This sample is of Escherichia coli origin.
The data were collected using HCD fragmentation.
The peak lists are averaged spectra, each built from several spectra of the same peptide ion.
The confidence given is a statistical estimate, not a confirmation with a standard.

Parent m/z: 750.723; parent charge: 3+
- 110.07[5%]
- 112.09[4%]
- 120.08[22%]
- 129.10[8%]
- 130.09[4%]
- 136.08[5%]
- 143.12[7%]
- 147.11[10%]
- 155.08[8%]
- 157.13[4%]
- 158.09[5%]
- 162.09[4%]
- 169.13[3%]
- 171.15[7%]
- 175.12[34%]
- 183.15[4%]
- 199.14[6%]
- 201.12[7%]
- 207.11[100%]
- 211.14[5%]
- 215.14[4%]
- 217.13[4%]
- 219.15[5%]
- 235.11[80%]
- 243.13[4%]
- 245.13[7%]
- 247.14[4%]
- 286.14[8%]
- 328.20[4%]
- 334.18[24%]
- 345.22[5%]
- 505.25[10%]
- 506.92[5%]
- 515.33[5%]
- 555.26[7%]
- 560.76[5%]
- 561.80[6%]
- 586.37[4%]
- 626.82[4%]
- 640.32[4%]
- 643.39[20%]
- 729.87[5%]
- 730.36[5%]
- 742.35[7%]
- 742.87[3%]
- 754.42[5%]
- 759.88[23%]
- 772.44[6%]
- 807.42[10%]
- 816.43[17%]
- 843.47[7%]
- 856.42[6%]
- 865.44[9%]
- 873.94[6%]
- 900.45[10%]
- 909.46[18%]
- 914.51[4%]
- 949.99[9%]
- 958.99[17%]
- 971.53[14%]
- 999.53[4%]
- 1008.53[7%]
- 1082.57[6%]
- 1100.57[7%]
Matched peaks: imm(R-NH3) = 112.09 | imm(F) = 120.08 | int PG = 155.08 | y1-NH3 = 158.09 | int VV-CO = 171.15 | y1 = 175.12 | int IP-CO = 183.15 | int VV = 199.14 | a2 = 207.11 | int IP = 211.14 | int FV-CO = 219.15 | b2 = 235.11 | int FV = 247.14 | int VAD = 286.14 | y3-NH3 = 328.20 | b3 = 334.18 | y3 = 345.22 | y5 = 515.33 | y12-H2O++ = 560.76 | y6 = 586.37 | y7 = 643.39 | y8-H2O = 754.42 | y16++ = 759.88 | y8 = 772.44 | y17-H2O++ = 807.42 | y17++ = 816.43 | y9 = 843.47 | y18-NH3++ = 865.44 | y18++ = 873.94 | y19-H2O++ = 900.45 | y19++ = 909.46 | y10 = 914.51 | y20-H2O++ = 949.99 | y20++ = 958.99 | y11 = 971.53 | y21++ = 1008.53
Match: SFVVADIPGLIEGAAEGAGLGIR with a potassium ion in place of a proton (+37.956 Da); the site is not settled
Match probability: 0.99
Source protein: GTPase ObgE/CgtA (obgE, P42641)
Position in protein: 208-230
Protein's organism: Escherichia coli